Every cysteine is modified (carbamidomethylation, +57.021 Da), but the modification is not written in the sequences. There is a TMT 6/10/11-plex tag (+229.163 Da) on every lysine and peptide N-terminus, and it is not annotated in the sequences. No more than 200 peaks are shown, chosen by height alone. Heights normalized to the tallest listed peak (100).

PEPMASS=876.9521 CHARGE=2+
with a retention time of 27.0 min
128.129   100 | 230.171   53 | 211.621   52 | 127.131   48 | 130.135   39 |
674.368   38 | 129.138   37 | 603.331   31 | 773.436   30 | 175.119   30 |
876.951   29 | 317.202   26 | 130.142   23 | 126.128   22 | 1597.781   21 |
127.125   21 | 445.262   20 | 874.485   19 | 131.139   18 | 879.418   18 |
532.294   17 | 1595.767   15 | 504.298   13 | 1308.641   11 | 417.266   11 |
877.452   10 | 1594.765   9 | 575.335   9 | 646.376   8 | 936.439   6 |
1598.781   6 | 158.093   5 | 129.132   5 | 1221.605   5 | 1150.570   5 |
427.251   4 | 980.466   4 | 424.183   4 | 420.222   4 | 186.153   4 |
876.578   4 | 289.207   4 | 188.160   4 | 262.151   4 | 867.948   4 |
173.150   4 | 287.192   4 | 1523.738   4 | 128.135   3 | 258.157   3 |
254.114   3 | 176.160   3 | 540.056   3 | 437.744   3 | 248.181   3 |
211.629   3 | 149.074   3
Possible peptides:
* SQSAAVTPSSSTSSAR [secure, 99%]
PTMs: only the fixed ones
Backbone bonds with an ion: 9 of 15
Order taken from the database: P8-T12, S13-A15
Annotation:
126.128  reporter
127.125  reporter
127.131  reporter
128.129  reporter
128.135  reporter
129.132  reporter
129.138  reporter
130.135  reporter
130.142  reporter
131.139  reporter
158.093  y(1)-NH3
175.119  y(1)
230.171  tag ion
289.207  a(1)
317.202  b(1)
417.266  a(2)
420.222  y(4)
427.251  b(2)-H2O
445.262  b(2)
504.298  a(3)
532.294  b(3)
575.335  a(4)
603.331  b(4)
646.376  a(5)
674.368  b(5)
773.436  b(6)
867.948  precursor-H2O++
874.485  b(7)
876.951  precursor++
877.452  precursor++ M+1
879.418  y(9)
980.466  y(10)
1150.570  y(12)
1221.605  y(13)
1308.641  y(14)

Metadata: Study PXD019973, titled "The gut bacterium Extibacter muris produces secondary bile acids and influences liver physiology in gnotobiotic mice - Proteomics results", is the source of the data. Sample: Mus musculus. Peptides were generated by digestion with trypsin. What were the spectra measured on? Q Exactive HF.